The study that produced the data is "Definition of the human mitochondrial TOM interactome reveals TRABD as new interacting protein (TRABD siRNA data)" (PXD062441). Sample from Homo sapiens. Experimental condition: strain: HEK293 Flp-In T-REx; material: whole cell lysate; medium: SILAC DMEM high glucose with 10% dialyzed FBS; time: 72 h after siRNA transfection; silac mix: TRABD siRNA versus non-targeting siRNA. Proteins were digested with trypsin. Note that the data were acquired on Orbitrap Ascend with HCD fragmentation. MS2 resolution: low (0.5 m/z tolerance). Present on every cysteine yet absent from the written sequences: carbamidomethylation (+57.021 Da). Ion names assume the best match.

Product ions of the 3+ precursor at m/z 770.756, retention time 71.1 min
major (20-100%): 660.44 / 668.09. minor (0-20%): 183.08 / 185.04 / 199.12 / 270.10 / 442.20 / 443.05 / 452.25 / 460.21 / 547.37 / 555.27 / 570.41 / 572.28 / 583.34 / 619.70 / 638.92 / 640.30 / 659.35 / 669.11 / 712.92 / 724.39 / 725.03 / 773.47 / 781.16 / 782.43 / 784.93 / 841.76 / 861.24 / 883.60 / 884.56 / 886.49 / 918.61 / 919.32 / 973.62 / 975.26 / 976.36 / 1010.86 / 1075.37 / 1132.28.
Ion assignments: 185.04 -> y1 +R[Label:13C(6)15N(4)] | 460.21 -> y3 +QF | 547.37 -> y4 +S | 660.44 -> y5 +L | 773.47 -> y6 +L | 973.62 -> y8 +SL | 712.92 -> b14++ | 442.20 -> y3-H2O | 886.49 -> y7 or y15++
Leading candidate: LVVGGLLSPEEDQSLLLSQFR[Label:13C(6)15N(4)]
Certainty: 90%
Formula: C97[13C]6H170N22[15N]4O33
Monoisotopic mass: 2309.2506 Da
Cleavages seen: 7 of 20
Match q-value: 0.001
Organism: Homo sapiens
Order not fixed by the main ion series: L1-Q13, Q19-F20